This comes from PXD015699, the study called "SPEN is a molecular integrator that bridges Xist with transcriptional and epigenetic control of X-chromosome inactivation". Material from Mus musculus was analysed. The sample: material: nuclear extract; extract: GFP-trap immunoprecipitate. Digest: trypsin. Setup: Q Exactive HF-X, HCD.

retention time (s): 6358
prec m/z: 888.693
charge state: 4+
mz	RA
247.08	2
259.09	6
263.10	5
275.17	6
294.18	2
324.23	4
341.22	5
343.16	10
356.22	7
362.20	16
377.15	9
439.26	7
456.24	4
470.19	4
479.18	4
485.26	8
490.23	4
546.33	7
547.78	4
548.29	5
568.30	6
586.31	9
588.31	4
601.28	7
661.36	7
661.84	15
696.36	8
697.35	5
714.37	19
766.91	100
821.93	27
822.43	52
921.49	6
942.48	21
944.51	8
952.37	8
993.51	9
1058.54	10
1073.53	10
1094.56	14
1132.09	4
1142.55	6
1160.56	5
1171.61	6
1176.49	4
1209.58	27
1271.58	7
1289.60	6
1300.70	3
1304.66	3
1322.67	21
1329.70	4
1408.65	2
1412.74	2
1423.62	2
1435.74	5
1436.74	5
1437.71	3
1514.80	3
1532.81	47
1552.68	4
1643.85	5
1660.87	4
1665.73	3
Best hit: LLEETQLDMSEFDNLLQPIIDTCTKDAISAGK
Probability correct: 0.99
Elemental formula: C153H251N37O55S2
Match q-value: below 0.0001
From protein: Calcium homeostasis endoplasmic reticulum protein (Cherp, Q8CGZ0)
Location: 146-177
Precursor neutral mass: 3550.743 Da
Residues whose order the peaks leave open: L1-E3, L7-D8, D13-N14, C23-K25, A27-I28, A30-K32
Matched peaks:
766.91: y15²⁺
822.43: y16-NH3²⁺
1532.81: y15
821.93: y16-H2O²⁺
1209.58: y12
1322.67: y13
942.48: b8
714.37: b6
362.20: y4
661.84: y13²⁺
1094.56: y11
1073.53: b9
343.16: internal-DNL
1058.54: y20²⁺
993.51: y10
586.31: b5
377.15: internal-FDN
696.36: b6-H2O
485.26: b4
356.22: b3
661.36: y7
1271.58: b11-H2O
546.33: y6
1142.55: b10-H2O
275.17: y3
568.30: b5-H2O
1289.60: b11
263.10: internal-FD
341.22: internal-NLL
1643.85: y16-NH3
1436.74: y14 iso1
1160.56: b10
1435.74: y14
324.23: internal-PII
547.78: y11²⁺
1132.09: y21²⁺
1660.87: y16
479.18: internal-SEFD
490.23: internal-FDNL
1514.80: y15-H2O
1304.66: y13-H2O
1437.71: b25-NH3²⁺
1665.73: b14
247.08: internal-DM